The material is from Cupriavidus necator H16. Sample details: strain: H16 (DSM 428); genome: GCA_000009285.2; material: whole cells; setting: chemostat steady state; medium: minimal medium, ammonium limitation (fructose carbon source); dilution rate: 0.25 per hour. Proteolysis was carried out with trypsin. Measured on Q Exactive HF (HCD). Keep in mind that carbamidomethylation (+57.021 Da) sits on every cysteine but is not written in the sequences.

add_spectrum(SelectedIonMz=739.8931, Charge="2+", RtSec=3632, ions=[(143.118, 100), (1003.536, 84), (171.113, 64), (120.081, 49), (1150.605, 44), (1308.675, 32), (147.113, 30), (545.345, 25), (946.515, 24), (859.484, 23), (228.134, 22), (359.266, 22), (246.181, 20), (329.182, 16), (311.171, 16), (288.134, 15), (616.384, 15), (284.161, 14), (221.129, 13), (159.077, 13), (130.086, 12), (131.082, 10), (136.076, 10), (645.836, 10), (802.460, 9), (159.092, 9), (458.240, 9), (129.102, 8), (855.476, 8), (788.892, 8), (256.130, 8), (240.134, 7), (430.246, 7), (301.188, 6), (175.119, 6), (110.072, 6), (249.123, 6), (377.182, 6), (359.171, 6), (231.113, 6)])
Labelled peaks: y1 +K = 147.113, y2 +V = 246.181, y3 +L = 359.266, y4 +W = 545.345, y5 +A = 616.384, y6 +W = 802.460, y7 +G = 859.484, y7++ = 430.246, y8 +S = 946.515, y9 +G = 1003.536, y10 +F = 1150.605, y12 +GT = 1308.675, b2 +AV = 171.113, b3 +G = 228.134, b4 +T = 329.182, y1-H2O = 129.102, y1-NH3 = 130.086, y12-H2O++ = 645.836, b4-H2O = 311.171, b5-H2O = 458.240, a2 = 143.118, a4 = 301.188, internal GT-CO = 131.082, internal GT = 159.077, internal TF-CO = 221.129, internal TF-H2O = 231.113, internal TF = 249.123, Imm-F = 120.081, Imm-W = 159.092
Putative peptide: AVGTFGSGWAWLVK
Estimated confidence: high, 99%
PTMs: none | Chemical formula: C72H103N17O17 | Calculated monoisotopic mass: 1477.7718 Da | Error: -0.1 ppm | Matched intensity: 88% | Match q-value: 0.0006 | Protein: Superoxide dismutase (sodA, Q0KE13) | Organism: Cupriavidus necator | Specificity: one end was not made by the enzyme | Residues the ladder does not order: A1-V2